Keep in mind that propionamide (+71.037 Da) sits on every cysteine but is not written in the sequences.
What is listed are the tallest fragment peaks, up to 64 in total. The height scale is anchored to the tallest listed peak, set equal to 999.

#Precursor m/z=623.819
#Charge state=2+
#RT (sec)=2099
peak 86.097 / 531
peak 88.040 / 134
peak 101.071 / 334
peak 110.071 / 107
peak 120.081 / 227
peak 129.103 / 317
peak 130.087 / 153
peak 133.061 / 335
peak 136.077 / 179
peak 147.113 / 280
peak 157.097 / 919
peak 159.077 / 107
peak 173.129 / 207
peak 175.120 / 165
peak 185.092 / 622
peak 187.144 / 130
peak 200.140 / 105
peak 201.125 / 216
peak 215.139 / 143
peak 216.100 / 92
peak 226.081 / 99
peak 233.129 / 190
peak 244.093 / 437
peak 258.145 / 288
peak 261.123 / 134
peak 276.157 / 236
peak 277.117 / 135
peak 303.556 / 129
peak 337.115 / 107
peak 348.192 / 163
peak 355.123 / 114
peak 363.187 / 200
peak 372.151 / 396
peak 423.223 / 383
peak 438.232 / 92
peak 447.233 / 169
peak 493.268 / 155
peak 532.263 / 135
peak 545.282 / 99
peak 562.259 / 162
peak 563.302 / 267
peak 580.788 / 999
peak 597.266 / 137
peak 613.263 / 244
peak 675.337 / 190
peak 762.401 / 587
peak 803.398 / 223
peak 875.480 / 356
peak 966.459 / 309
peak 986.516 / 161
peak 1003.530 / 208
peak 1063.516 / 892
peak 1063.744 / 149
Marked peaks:
86.10 → Imm-L/I
88.04 → a1+
101.07 → Imm-Q
129.10 → y1-H2O+
130.09 → y1-NH3+
147.11 → y1+
216.10 → a2+
226.08 → b2-H2O+
244.09 → b2+
258.15 → y2-H2O+
276.16 → y2+
355.12 → b3-NH3+
363.19 → y3+
372.15 → b3+
493.27 → y9-H2O++
563.30 → y5+
762.40 → y7+
875.48 → y8+
986.52 → y9-NH3+
1003.53 → y9+
Match: DQQIAQSLSEK [confident]
Modifications: none | Molecular formula: C51H87N15O21 | Share of listed intensity explained: 39% | Bond coverage: 7 of 10 | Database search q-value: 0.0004 | Source protein: Rho/Rac guanine nucleotide exchange factor 18 (ARHGEF18, E1B9G8) | Protein positions: 831-841 | Observed mass: 1245.623 Da | Order not fixed by the main ion series: D1-Q2, A5-Q6, S7-L8

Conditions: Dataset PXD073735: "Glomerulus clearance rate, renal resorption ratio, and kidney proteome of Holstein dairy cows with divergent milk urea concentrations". Organism of origin: Bos taurus. Sample conditions: strain: German Holstein; material: kidney cortex and medulla; medium: total mixed ration, 15% crude protein. The protease used was trypsin. The mass spectrometer used for acquisition was Q Exactive HF.